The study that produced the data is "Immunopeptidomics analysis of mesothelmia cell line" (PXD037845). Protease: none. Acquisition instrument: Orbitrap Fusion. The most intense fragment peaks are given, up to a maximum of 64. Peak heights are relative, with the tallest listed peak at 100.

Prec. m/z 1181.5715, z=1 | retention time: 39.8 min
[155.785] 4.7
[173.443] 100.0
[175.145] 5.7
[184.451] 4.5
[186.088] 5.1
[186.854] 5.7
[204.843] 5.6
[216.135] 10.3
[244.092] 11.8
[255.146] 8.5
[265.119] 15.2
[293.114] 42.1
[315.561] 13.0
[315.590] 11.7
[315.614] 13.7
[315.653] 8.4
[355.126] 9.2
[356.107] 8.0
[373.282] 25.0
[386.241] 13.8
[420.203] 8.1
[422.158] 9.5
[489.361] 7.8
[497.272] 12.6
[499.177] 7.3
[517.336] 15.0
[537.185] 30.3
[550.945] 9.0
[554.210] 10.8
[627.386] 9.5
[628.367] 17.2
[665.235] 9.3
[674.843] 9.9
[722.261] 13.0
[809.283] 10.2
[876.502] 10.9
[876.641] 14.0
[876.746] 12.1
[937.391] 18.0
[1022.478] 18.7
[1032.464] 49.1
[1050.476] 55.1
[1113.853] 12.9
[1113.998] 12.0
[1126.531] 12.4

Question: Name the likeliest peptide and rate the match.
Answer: YEEDQGSKLI (0.99)

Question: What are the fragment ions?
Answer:
186.088 internal-QG
216.135 internal-SK
244.092 internal-DQ
265.119 a2
293.114 b2
373.282 y3
386.241 internal-GSKL
422.158 b3
517.336 y5
537.185 b4
627.386 y6-H2O
628.367 y6-NH3
665.235 b5
722.261 b6
937.391 b8
1022.478 a9
1032.464 b9-H2O
1050.476 b9